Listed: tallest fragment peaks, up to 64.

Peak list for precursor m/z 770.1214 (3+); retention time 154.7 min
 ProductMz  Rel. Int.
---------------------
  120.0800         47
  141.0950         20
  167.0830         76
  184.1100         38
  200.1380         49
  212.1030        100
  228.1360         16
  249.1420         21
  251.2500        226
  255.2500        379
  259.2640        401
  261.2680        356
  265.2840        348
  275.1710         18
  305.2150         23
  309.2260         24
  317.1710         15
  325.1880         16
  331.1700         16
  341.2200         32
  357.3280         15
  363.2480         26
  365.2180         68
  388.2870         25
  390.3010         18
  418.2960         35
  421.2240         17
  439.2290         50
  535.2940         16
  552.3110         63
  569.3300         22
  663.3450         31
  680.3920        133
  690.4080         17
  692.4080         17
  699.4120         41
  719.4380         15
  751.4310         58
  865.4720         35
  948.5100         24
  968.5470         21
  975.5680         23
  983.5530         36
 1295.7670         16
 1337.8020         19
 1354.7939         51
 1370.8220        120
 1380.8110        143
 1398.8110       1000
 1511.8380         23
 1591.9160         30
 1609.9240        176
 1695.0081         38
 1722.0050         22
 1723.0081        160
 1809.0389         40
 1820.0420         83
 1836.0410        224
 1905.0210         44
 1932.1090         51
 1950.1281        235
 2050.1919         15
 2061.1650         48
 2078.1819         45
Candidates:
1. (tmtpro)-IFDANTK(tmtpro)PNLNLQVL, probability 99%
Modified residues: a TMTpro tag on the N-terminus and a TMTpro tag on K7 | Molecular formula: C93[13C]14H176N22[15N]4O29 | Precursor error: -1.0 ppm | Intensity explained: 50% | Bond coverage: 9 of 14 | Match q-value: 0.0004 | Precursor neutral mass: 2307.342 Da | Cleavage: one end was not made by the enzyme
Fragment ions:
120.08  imm F
200.14  internal-NL-28
212.10  internal-PN
228.14  internal-NL
305.22  whole tag
325.19  internal-PNL
341.22  y3-18
390.30  a1
418.30  b1
439.23  internal-PNLN
552.31  internal-PNLNL
569.33  y5-17
680.39  b3
719.44  internal-ANTK(tmtpro)
751.43  b4
865.47  b5
948.51  b6-18
975.57  b12(2+)
1370.82  a7
1380.81  b7-18
1398.81  b7
1591.92  b9-18
1609.92  b9
1695.01  a10
1723.01  b10
1932.11  b12-18
1950.13  b12
2050.19  a13
2061.17  b13-17
2078.18  b13

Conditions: In terms of species, the sample is from Cricetulus griseus. Experimental condition: run type: fraction series; strain: CHO-K1 GS; material: cells; extract: tryptic peptides, high pH reversed-phase fraction; fraction: fraction 4. The protease here was trypsin. The mass spectrometer was timsTOF Pro.